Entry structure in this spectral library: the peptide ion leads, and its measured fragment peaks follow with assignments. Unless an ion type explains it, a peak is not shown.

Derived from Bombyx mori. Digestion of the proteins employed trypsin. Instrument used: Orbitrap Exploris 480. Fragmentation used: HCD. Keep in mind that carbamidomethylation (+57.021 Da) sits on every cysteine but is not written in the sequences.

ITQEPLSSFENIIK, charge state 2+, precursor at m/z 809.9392
1147.640[999] = y(10) / 230.114[304] = internal-TQ /
937.499[277] = y(8) / 325.188[276] = b(3)-H2O /
258.109[233] = internal-QE / 359.157[191] = internal-TQE /
183.149[159] = internal-PL-CO / 850.469[153] = y(7) /
197.129[152] = b(2)-H2O / 1276.680[151] = y(11) /
472.243[132] = b(4) / 187.144[129] = a(2) /
227.103[124] = internal-EP / 240.099[107] = internal-QE-H2O /
1050.589[96] = y(9) / 215.140[96] = b(2) /
343.199[93] = b(3) / 260.196[86] = y(2) /
211.144[85] = internal-PL / 574.330[85] = y(10)²⁺ /
487.323[82] = y(4) / 212.104[81] = internal-TQ-H2O
Probability correct: 0.99

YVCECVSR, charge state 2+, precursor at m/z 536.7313
810.325[999] = y(6) / 136.076[862] = imm(Y) /
235.145[628] = a(2) / 650.294[208] = y(5) /
521.253[174] = y(4) / 909.393[143] = y(7) /
175.119[129] = y(1) / 133.043[125] = imm(C(cam)) /
187.108[115] = internal-VS / 263.139[81] = b(2) /
262.151[62] = y(2) / 405.666[58] = y(6)²⁺ /
450.112[55] = internal-CEC / 290.081[50] = internal-CE /
793.298[45] = b(6)-H2O / 361.220[41] = y(3) /
262.086[32] = internal-CE-CO / 792.313[32] = y(6)-H2O
Probability correct: 0.99